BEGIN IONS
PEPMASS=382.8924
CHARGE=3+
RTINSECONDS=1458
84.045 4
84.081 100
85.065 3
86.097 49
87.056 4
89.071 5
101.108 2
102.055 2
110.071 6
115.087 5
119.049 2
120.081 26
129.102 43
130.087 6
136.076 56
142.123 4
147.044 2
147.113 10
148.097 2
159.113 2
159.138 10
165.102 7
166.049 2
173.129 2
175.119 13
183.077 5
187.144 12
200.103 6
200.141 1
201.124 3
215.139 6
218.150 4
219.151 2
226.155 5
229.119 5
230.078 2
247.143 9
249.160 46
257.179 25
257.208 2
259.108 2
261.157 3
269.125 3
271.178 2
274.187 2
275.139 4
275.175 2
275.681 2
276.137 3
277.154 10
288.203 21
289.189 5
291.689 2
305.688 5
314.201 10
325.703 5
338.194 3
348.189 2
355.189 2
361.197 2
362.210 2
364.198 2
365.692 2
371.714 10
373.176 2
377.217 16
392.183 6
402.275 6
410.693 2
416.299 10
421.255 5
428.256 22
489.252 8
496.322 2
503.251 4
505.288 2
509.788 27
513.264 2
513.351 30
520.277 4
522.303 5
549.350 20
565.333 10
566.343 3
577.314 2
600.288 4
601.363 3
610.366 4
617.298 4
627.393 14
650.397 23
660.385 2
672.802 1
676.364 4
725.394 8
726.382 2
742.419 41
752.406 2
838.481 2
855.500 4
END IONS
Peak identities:
- K-17 immonium, 84.081
- L/I immonium, 86.097
- N immonium, 87.056
- a1, 101.108
- Y immonium, 136.076
- y1, 175.119
- y3-17^2+, 200.141
- int ID-28, 201.124
- int PK, 226.155
- int ID, 229.119
- int DN, 230.078
- int YI-28, 249.160
- y4^2+, 257.179
- y2-17, 271.178
- b2-17, 275.139
- int YI, 277.154
- y2, 288.203
- y5-17^2+, 305.688
- y5^2+, 314.201
- y6^2+, 371.714
- parent-17^3+, 377.217
- int YID, 392.183
- y3, 416.299
- y7^2+, 428.256
- y4-17, 496.322
- b4-17, 503.251
- y8^2+, 509.788
- y4, 513.351
- b4, 520.277
- y5-17, 610.366
- b5-17, 617.298
- y5, 627.393
- y6-17, 725.394
- y6, 742.419
- y7-17, 838.481
- y7, 855.500
Best candidate: KYIDNPKLR (confidence 99%)
Formula: C52H87N15O14
Cleavages seen: 8 of 8
Protein match: ATP-dependent RNA helicase DDX1 (Ddx1, Q91VR5)
Protein's organism: Mus musculus

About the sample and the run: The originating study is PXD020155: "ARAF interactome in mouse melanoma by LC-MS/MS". Sample organism: Mus musculus. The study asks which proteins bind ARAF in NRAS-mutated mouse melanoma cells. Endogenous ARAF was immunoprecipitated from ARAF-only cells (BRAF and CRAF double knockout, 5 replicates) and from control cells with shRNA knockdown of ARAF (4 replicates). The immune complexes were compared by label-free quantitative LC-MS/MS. Conditions of this sample: strain: NRAS-mutated mouse melanoma cells; material: cultured melanoma cells; medium: HAM F-12 with 10% fetal bovine serum; extract: anti-ARAF immunoprecipitation, on-bead tryptic digest. Peptides were produced with trypsin as the protease. Acquisition details: instrument Q Exactive HF-X, fragmentation HCD.